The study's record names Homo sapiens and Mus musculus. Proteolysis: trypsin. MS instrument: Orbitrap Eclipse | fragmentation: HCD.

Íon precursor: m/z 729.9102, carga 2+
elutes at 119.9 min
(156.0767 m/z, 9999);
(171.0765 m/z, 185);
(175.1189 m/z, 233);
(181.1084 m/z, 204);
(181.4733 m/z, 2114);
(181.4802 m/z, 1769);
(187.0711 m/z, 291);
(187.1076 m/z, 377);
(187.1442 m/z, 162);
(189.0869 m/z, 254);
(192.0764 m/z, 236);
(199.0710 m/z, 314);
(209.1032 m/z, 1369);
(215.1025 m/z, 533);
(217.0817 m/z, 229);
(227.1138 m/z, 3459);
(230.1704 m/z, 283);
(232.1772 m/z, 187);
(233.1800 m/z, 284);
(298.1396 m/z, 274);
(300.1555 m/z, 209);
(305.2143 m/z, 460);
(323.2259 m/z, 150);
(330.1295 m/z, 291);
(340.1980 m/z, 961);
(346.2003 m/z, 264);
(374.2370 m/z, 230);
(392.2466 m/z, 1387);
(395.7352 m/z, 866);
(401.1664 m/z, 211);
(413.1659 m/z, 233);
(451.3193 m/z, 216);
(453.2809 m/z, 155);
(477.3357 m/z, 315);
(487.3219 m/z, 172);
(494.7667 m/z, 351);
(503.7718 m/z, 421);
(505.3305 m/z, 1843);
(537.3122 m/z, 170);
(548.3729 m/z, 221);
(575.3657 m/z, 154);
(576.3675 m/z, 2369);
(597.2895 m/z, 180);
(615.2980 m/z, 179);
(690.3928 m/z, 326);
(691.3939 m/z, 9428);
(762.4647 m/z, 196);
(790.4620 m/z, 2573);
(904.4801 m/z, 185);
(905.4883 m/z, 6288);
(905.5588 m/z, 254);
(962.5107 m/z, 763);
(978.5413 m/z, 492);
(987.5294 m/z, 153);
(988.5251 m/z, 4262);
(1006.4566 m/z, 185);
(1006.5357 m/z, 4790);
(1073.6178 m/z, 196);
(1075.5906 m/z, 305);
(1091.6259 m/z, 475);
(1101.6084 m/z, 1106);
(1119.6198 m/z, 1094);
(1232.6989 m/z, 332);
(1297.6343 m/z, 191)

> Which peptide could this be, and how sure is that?
[+304.2071]-SLADVDTILAH
Match probability: 99%
Alternative assignments: none

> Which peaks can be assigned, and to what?
156.0767: y1, 691.3939: b4, 905.4883: b6, 1006.5357: b7, 988.5251: b7-H2O, 227.1138: y2, 790.4620: b5, 576.3675: b3, 505.3305: b2, 392.2466: b1, 209.1032: y2-H2O, 1101.6084: b8-H2O, 1119.6198: b8, 340.1980: y3, 215.1025: internal DV, 978.5413: a7, 1091.6259: a8, 305.2143: intact tag, 187.1076: internal DV-CO, 1232.6989: b9, 477.3357: a2, 199.0710: internal DT-H2O, 187.0711: internal AD, 330.1295: internal DVD, 189.0869: internal DT-CO, 217.0817: internal DT, 548.3729: a3, 401.1664: internal ADVD, 300.1555: internal LAD, 762.4647: a5, 487.3219: b2-H2O, 453.2809: y4

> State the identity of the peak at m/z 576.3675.
Ion b3 is the peak at m/z 576.3675: the first 3 residues (SLA), charge 1+.